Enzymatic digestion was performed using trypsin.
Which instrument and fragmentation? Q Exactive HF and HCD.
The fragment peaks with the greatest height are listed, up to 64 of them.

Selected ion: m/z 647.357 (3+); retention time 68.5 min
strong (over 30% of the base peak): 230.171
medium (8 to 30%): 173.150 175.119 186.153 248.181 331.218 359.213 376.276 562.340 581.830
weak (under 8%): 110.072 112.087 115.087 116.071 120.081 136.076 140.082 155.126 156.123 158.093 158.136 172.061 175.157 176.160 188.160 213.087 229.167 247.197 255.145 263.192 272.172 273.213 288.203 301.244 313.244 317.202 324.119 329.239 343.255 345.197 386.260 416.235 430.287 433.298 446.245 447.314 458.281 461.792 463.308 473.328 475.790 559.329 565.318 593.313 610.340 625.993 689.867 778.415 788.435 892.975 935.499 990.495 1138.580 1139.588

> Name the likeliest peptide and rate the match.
{"(+229.16)-ESFK(+229.16)PDTDGEK(+229.16)": "almost certain"}

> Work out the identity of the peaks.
[(230.171, "cleaved tag"), (376.276, "y1+"), (359.213, "b1+"), (562.340, "y3+"), (581.830, "b6++"), (331.218, "a1+"), (778.415, "y5+"), (120.081, "immonium F"), (990.495, "y7+"), (446.245, "b2+"), (475.790, "b4++"), (593.313, "b3+"), (689.867, "b8++"), (565.318, "a3+")]

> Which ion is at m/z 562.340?
The peak at m/z 562.340 is the ion y3+, which here means the last 3 residues (GEK), charge 1+.

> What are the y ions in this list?
y1, y3, y5 and y7.

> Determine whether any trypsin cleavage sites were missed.
No site was missed.

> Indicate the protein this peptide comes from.
TATA-binding protein interacting (TIP20) domain-containing protein (EMIHUDRAFT_462184, R1FV92), residues 2488 to 2498 (shared; other genes: 2).